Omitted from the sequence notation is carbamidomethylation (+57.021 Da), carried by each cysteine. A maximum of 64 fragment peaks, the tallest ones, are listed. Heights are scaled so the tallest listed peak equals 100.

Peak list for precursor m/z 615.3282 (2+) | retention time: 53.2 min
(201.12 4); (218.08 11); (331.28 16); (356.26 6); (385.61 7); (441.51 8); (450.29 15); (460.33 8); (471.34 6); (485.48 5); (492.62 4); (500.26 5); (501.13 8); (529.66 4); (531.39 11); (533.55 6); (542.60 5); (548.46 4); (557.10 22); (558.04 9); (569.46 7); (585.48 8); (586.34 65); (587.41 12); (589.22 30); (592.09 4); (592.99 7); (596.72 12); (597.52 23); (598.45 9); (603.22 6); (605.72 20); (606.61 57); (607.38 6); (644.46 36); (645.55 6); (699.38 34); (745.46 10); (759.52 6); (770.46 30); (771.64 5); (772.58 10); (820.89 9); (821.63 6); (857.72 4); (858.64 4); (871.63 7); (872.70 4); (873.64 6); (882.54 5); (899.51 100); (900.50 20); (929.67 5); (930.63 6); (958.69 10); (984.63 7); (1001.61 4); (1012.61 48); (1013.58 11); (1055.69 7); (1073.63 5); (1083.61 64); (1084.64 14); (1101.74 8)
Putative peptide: RDAQDIAELAK (near certain, 99%)
Formula: C51H88N16O19 | Theoretical neutral mass: 1228.6412 Da | Intensity explained: 66% | Bonds covered: 9 of 10 | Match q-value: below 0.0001 | Observed mass: 1228.642 Da | Order not fixed by the main ion series: A3-Q4
Interpreted peaks: y2 (218.08); y3 (331.28); y4 (460.33); y5 (531.39); y6 (644.46); y7 (759.52); y9 (958.69); y10 (1073.63); b4 (471.34); b5 (586.34); b6 (699.38); b7 (770.46); b8 (899.51); b8 2+ (450.29); b9 (1012.61); b10 (1083.61); y2-NH3 (201.12); b8-NH3 (882.54); a9 (984.63); precursor-H2O 2+ (606.61); b5 iso1 (587.41); y6 iso1 (645.55); b7 iso1 (771.64); b8 iso1 (900.50); b9 iso1 (1013.58); b10 iso1 (1084.64)

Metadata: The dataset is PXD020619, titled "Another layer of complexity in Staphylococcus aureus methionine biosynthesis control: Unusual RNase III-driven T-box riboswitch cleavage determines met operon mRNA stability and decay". Source organism: Staphylococcus aureus subsp. aureus str. Newman. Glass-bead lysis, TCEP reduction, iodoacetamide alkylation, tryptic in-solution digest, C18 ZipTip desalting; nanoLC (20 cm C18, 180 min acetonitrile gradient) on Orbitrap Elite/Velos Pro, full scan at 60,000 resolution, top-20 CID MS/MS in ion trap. Cleaved with trypsin. The fragments were produced by CID. The fragment scans are low resolution (about ±0.5 m/z).